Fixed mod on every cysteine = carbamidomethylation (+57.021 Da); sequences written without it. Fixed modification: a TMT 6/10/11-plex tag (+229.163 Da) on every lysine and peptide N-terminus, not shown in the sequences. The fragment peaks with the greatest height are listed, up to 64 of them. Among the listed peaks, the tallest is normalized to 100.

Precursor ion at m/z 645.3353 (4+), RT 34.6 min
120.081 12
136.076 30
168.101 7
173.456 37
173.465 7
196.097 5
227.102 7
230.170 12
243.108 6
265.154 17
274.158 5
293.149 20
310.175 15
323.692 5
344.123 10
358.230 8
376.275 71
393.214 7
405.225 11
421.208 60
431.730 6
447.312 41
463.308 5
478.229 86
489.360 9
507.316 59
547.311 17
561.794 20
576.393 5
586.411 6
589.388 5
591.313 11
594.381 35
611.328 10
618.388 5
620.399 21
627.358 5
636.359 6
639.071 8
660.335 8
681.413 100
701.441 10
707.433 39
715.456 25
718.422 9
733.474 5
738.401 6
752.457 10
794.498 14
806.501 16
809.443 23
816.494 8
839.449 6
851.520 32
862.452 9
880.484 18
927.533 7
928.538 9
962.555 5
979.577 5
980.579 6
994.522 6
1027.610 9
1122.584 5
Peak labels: 376.275: y1 +K, 507.316: y2 +M, 620.399: y3 +L, 707.433: y4 +S, 806.501: y5 +V, 547.311: b3 +GLM(ox), 809.443: b5 +VY, 880.484: b6 +A, 994.522: b7 +N, 1122.584: b8 +Q, 136.076: Y immonium, 230.170: cleaved tag
Candidates:
1) GLM(ox)VYANQVASDMM(ox)VSLMK (confidence 50%)
2) GLM(ox)VYANQVASDM(ox)MVSLMK (confidence 45%)
The site of the modification is ambiguous.

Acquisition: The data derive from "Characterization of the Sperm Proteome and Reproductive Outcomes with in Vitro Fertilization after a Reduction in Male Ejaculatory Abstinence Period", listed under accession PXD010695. The biological material was derived from Homo sapiens. Proteolytic enzyme: trypsin. The peptide ions were fragmented by HCD; the mass spectrometer was Orbitrap Fusion.